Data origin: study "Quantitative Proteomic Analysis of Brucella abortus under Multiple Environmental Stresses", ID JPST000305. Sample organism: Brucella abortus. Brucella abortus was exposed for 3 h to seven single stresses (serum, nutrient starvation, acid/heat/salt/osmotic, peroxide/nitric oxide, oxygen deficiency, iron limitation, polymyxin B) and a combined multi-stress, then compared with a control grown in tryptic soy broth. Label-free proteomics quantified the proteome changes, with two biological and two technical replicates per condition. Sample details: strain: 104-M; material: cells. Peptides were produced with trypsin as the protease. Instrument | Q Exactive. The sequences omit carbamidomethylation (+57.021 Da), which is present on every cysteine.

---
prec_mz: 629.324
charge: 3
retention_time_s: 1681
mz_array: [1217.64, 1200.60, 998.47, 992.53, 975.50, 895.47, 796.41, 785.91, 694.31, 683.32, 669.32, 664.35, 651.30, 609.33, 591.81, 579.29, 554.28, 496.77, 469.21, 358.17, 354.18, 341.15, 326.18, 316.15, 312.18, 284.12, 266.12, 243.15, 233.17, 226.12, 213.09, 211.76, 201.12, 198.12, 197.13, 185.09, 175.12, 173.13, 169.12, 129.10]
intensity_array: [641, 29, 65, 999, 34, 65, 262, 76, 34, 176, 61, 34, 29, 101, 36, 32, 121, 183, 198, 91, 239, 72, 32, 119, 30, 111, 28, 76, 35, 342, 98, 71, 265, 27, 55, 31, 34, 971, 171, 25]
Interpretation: TVDPAGQPQPVIENQHR 99%
PTMs: none; Chemical formula: C80H128N26O27; Matched intensity: 85%; Bonds covered: 10 of 16; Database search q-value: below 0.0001; Stretches of unproven order: T1-V2, P4-Q7, P8-Q9, N14-Q15
Identified fragments:
- a2, 173.13
- y1, 175.12
- DP-CO internal, 185.09
- PV internal, 197.13
- QP-CO internal, 198.12
- b2, 201.12
- DP internal, 213.09
- QP internal, 226.12
- DPA internal, 284.12
- y2, 312.18
- b3, 316.15
- DPAG internal, 341.15
- QPQ internal, 354.18
- y8++, 496.77
- y4, 554.28
- PAGQPQ internal, 579.29
- y10++, 609.33
- y11-H2O++, 664.35
- b7, 669.32
- y5, 683.32
- y14++, 785.91
- y6, 796.41
- y7, 895.47
- y8-NH3, 975.50
- y8, 992.53
- y10, 1217.64